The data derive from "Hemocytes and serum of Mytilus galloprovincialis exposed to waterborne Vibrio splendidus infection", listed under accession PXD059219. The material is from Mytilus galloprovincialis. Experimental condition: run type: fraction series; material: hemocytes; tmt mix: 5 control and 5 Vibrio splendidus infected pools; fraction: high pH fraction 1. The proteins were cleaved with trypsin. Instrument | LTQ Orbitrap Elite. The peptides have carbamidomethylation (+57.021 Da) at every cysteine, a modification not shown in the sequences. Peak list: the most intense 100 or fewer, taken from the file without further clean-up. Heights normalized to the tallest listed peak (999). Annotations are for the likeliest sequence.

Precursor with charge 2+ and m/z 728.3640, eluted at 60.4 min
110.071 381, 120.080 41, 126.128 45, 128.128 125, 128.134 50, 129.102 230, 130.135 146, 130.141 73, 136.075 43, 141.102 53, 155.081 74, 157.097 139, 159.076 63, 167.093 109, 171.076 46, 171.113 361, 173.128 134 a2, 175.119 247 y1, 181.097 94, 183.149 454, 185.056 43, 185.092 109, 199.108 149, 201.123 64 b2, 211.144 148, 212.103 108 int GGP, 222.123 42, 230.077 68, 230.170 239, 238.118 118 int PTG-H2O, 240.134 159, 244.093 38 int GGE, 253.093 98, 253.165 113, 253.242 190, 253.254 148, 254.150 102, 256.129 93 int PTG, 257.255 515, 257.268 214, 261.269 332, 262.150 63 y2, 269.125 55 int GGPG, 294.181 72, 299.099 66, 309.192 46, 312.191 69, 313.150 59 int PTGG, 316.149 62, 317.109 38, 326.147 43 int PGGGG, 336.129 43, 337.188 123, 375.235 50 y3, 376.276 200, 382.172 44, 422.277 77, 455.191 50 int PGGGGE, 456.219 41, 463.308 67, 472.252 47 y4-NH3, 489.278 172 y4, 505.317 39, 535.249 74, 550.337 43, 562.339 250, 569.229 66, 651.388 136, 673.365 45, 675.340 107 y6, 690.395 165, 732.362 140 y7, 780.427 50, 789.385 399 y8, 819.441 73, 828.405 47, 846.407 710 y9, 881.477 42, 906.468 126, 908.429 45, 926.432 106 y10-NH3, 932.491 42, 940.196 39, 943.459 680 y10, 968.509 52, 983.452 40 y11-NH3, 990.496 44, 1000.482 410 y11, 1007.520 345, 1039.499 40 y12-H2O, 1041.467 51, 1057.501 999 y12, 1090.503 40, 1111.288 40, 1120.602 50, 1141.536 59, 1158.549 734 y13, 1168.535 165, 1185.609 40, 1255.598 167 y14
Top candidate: ISPTGGPGGGGENLSR, probability 0.99
Mods: none | Elemental formula: C59H98N20O23 | Theoretical neutral mass: 1454.7114 Da | Backbone bonds with an ion: 13 of 15 | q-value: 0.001 | Source protein: Sorting nexin-9/18/33 (MGAL_10B025946, A0A8B6FJP1) | Protein positions: 157-172 | Precursor neutral mass: 1454.713 Da | Order not fixed by the main ion series: I1-S2, G11-E12